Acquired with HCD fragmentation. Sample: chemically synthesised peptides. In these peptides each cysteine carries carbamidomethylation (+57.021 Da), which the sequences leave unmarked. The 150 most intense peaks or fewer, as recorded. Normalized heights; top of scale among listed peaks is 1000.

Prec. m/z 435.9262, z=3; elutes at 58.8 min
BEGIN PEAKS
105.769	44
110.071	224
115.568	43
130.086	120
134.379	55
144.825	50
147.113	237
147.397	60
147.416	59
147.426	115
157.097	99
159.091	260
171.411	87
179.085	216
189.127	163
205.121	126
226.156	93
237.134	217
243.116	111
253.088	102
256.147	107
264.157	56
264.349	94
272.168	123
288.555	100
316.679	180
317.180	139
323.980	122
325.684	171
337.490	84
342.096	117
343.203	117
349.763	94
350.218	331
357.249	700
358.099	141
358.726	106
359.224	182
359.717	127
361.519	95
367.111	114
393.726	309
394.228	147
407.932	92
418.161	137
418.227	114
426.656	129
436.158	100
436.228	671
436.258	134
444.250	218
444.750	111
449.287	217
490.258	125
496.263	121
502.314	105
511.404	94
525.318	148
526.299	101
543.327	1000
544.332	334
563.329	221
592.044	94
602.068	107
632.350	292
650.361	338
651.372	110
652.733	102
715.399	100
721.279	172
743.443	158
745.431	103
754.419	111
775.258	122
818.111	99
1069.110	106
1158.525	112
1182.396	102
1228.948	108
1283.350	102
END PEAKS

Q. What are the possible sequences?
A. HVLVNSIWPLK (secure)

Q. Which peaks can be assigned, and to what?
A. 543.33 (y_4); 357.25 (y_3); 650.36 (b_6); 544.33 (y_4 M+1); 350.22 (b_3); 632.35 (b_6-H2O); 159.09 (W immonium); 147.11 (y_1); 110.07 (H immonium); 563.33 (b_5); 449.29 (b_4); 237.13 (b_2); 316.68 (b_6-H2O^2+); 325.68 (b_6^2+); 743.44 (y_6); 525.32 (y_4-H2O); 317.18 (b_6-H2O^2+ M+1); 272.17 (y_4^2+); 130.09 (y_1-NH3); 745.43 (b_7-H2O); 526.30 (y_4-NH3)

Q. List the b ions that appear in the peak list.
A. b2, b3, b4, b5 and b6.

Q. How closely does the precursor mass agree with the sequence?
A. The mass error is -2.8 ppm, as the calculated m/z is 435.9274.